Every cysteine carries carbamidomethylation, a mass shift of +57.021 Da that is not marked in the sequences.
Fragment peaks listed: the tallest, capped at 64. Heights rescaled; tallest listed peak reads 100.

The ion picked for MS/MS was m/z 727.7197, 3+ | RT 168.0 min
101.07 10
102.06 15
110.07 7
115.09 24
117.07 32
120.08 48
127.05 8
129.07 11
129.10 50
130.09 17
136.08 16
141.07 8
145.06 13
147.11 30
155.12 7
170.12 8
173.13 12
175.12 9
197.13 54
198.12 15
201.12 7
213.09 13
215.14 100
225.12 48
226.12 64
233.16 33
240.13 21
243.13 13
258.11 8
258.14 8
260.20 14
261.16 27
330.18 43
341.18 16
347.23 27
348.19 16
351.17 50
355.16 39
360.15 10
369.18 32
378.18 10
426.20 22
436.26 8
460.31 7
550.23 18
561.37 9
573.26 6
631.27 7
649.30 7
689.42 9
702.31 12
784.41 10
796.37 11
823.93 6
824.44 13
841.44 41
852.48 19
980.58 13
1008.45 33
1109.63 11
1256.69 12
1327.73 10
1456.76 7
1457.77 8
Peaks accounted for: y1 at 147.11 | y2 at 260.20 | y3 at 347.23 | y4 at 460.31 | y6 at 689.42 | y7 at 852.48 | y8 at 980.58 | y9 at 1109.63 | y10 at 1256.69 | y11 at 1327.73 | y12 at 1456.76 | y14++ at 841.44 | b2 at 243.13 | y1-H2O at 129.10 | y1-NH3 at 130.09 | y13-NH3++ at 784.41 | b2-H2O at 225.12 | b4-H2O at 369.18 | a1 at 102.06 | a2 at 215.14 | int(LGS-H2O) at 240.13 | int(LGS) at 258.14 | int(PQE) at 355.16 | int(PQEA) at 426.20 | int(PQEAF) at 573.26 | int(PQEAFE) at 702.31 | imm Q at 101.07 | imm F at 120.08 | imm Y at 136.08 | y12 iso1 at 1457.77
Putative peptide: ELGSLPQEAFEKYQTLSLK 0.99
Modified residues: none; Precursor error: +0.4 ppm; Intensity explained: 52%; Cleavages seen: 13 of 18; Source protein: Structural maintenance of chromosomes protein 3 (SMC3, Q9UQE7); Residues: 945-963; Protein's organism: Homo sapiens; Neutral mass: 2180.137 Da; Order not shown by the fragments: E1-L2, G3-L5, P6-Q7, Q14-T15

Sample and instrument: Sample species: Homo sapiens. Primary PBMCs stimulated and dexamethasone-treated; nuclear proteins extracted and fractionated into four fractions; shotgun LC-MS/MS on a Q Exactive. Conditions of this sample: material: peripheral blood mononuclear cells; treatment: inflammatory stimulation plus dexamethasone; extract: nuclear proteins; method: Q Exactive LC-MS/MS. The peptides come from proteins digested with trypsin. Fragmentation: HCD.